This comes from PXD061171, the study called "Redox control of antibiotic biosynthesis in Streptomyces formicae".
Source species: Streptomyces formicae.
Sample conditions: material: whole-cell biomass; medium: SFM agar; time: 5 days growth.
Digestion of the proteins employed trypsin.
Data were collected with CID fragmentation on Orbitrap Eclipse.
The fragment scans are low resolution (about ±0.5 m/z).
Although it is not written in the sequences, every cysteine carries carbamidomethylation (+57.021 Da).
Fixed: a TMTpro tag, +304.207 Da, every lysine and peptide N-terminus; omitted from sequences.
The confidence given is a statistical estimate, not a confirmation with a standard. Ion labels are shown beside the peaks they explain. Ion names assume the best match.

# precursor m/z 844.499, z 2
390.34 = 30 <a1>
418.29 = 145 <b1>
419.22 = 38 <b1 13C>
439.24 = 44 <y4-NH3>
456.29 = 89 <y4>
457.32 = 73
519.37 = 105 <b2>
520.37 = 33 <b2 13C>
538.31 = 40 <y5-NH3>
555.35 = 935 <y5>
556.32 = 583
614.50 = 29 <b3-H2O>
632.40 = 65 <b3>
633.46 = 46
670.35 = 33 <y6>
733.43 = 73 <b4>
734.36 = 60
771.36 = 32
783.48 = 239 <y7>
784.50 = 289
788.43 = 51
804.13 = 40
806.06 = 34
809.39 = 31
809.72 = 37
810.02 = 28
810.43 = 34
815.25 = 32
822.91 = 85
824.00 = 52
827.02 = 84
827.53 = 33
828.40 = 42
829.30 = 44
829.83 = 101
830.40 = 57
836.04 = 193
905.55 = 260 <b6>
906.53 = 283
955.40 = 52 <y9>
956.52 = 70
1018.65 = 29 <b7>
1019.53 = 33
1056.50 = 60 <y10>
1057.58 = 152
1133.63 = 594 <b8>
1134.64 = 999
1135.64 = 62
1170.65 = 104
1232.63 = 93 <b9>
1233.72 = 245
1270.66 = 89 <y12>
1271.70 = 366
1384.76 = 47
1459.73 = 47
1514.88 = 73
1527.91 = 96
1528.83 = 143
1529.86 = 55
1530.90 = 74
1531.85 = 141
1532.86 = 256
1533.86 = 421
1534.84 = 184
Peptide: LTLTGDLDVPALR
Match probability: 0.99
PTMs: only the fixed ones
Chemical formula: C69[13C]7H131N17[15N]2O23
Backbone bonds with an ion: 8 of 12
Protein match: Carrier domain-containing protein (KY5_2298c, A0A291Q723)
Residues: 2243-2255
Neutral mass: 1686.983 Da
Order taken from the database: G5-D6, P10-R13